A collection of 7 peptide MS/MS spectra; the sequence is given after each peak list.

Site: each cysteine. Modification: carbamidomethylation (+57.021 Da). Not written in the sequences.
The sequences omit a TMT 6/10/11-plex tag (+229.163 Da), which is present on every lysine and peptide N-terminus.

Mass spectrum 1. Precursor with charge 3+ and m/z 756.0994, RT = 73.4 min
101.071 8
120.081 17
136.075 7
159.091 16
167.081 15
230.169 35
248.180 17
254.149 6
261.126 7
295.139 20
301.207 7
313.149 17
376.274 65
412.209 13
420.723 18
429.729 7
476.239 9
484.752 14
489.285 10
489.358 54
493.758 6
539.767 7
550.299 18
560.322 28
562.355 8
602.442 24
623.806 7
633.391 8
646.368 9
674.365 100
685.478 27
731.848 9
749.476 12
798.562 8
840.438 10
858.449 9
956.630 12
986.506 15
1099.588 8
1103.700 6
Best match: ATSANPSQLFGTLM[Oxidation]ILK (0.99)
Species: Mus musculus
Observed mass: 2265.276 Da
Peak assignments:
- y1, 376.274
- y2, 489.358
- y3, 602.442
- y4, 749.476
- b1, 301.207
- b3, 489.285
- b4, 560.322
- b5, 674.365
- b7, 858.449
- b8, 986.506
- b9, 1099.588
- y4-CH4SO, 685.478
- y5-CH4SO, 798.562
- y7-CH4SO, 956.630
- y8-CH4SO, 1103.700
- b7-H2O, 840.438
- a5, 646.368
- int(LM[Oxidation]), 261.126
- int(PSQ-H2O), 295.139
- int(PSQ), 313.149
- imm(Q), 101.071
- imm(F), 120.081
- tag ion, 230.169

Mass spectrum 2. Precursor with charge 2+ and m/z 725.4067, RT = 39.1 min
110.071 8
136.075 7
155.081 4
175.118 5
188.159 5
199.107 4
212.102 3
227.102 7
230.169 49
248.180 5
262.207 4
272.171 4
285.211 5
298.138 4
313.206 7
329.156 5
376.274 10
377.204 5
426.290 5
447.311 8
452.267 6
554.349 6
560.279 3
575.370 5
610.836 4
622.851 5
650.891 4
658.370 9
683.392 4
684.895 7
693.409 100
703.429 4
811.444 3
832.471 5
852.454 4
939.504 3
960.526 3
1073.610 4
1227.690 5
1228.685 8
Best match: M[Oxidation]LQEQQAK (0.90)
Species: Mus musculus
Observed mass: 1448.799 Da
Peak assignments:
- y1, 376.274
- y2, 447.311
- y3, 575.370
- y4, 703.429
- y5, 832.471
- y6, 960.526
- y7, 1073.610
- b1, 377.204
- b2-CH4SO, 426.290
- b3-CH4SO, 554.349
- b4-CH4SO, 683.392
- b5-CH4SO, 811.444
- b6-CH4SO, 939.504
- parent-CH4SO++, 693.409
- tag ion, 230.169

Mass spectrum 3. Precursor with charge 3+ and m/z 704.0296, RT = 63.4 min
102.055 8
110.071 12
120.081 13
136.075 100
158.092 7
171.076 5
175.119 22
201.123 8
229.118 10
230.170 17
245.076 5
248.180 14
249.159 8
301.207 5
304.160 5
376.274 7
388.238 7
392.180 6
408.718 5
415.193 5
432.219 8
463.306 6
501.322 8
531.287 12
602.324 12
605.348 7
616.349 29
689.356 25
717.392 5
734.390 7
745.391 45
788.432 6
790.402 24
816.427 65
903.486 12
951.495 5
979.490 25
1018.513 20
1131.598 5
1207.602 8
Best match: ASIDEAYIDLTSAVQER (0.99)
Species: Mus musculus
Observed mass: 2109.067 Da
Peak assignments:
- y1, 175.119
- y2, 304.160
- y3, 432.219
- y4, 531.287
- y5, 602.324
- y6, 689.356
- y7, 790.402
- y8, 903.486
- y9, 1018.513
- y10, 1131.598
- b1, 301.207
- b2, 388.238
- b3, 501.322
- b4, 616.349
- b5, 745.391
- b6, 816.427
- b7, 979.490
- b9, 1207.602
- y1-NH3, 158.092
- y3-NH3, 415.193
- a5, 717.392
- a6, 788.432
- a7, 951.495
- int(SI), 201.123
- int(ID), 229.118
- int(DE), 245.076
- int(YID), 392.180
- imm(E), 102.055
- imm(Y), 136.075
- tag ion, 230.170

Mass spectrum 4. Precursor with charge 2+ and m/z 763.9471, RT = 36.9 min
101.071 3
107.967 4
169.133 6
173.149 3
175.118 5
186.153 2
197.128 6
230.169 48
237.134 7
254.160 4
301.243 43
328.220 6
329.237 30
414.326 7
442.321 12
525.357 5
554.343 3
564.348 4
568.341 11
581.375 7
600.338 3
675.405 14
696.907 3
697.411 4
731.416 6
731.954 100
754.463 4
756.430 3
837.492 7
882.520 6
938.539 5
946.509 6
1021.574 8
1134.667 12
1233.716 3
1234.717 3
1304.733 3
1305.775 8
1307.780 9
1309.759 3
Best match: VLM[Oxidation]TQQPRPVL (0.99)
Species: Mus musculus
Observed mass: 1525.880 Da
Peak assignments:
- y3, 328.220
- y5, 581.375
- y7, 837.492
- y8, 938.539
- b1, 329.237
- b2, 442.321
- b8++, 600.338
- y5-NH3, 564.348
- y9-CH4SO, 1021.574
- b3-CH4SO, 525.357
- b5-CH4SO, 754.463
- b6-CH4SO, 882.520
- a1, 301.243
- a2, 414.326
- imm(Q), 101.071
- tag ion, 230.169

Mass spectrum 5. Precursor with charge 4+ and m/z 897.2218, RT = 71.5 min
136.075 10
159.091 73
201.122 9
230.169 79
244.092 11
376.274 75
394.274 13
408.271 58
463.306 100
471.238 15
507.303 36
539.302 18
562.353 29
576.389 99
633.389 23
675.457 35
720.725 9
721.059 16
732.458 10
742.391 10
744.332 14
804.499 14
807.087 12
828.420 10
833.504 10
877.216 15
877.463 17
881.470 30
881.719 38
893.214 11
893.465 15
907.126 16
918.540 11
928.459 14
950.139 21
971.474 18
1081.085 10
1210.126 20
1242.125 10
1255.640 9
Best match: LKDM[Oxidation]DLSQYVIRGDDEEWNEVLSK (0.90)
Species: Mus musculus
Observed mass: 3584.858 Da
Peak assignments:
- y1, 376.274
- y2, 463.306
- y3, 576.389
- y4, 675.457
- y5, 804.499
- y6, 918.540
- b3++, 408.271
- b5++, 539.302
- int(LS), 201.122
- int(NE), 244.092
- imm(Y), 136.075
- imm(W), 159.091
- tag ion, 230.169

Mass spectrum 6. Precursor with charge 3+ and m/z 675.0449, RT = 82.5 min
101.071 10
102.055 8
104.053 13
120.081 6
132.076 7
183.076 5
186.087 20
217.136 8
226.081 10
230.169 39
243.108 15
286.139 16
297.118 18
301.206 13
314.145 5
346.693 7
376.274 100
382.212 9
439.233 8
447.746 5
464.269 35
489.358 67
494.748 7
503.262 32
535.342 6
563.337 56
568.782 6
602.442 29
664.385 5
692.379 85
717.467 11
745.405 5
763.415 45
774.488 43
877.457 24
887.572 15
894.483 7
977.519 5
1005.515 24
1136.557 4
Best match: AYVEANQMLGDLIK (0.99)
Observed mass: 2022.113 Da
Peak assignments:
- y1, 376.274
- y2, 489.358
- y3, 602.442
- y4, 717.467
- y5, 774.488
- y6, 887.572
- b1, 301.206
- b2, 464.269
- b3, 563.337
- b4, 692.379
- b5, 763.415
- b6, 877.457
- b7, 1005.515
- b8, 1136.557
- b5-H2O, 745.405
- a3, 535.342
- a4, 664.385
- a7, 977.519
- int(AN), 186.087
- int(NQ), 243.108
- int(LGD), 286.139
- int(ANQ), 314.145
- imm(Q), 101.071
- imm(E), 102.055
- imm(M), 104.053
- tag ion, 230.169

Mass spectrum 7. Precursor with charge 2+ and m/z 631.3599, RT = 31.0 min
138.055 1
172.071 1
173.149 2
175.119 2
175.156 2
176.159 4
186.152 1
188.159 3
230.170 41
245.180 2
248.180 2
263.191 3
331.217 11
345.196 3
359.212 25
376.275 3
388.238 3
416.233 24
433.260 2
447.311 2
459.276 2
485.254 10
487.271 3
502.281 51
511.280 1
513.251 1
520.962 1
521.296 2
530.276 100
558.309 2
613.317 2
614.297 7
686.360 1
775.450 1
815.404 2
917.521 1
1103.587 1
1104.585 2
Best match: DAAAQEAK (0.90)
Observed mass: 1260.705 Da
Peak assignments:
- y1, 376.275
- y2, 447.311
- y5, 775.450
- y7, 917.521
- b1, 345.196
- b2, 416.233
- b3, 487.271
- b4, 558.309
- b5, 686.360
- b6, 815.404
- a2, 388.238
- a3, 459.276
- tag ion, 230.170

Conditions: Organism: Mus musculus. Sample details: material: CD4+ T cell blasts; extract: streptavidin affinity purification; mixed: p110δ-AviTag vs control pull-down, unstimulated vs TCR-stimulated. Protein digestion was performed with trypsin. MS/MS on Q Exactive Plus, fragmentation by HCD.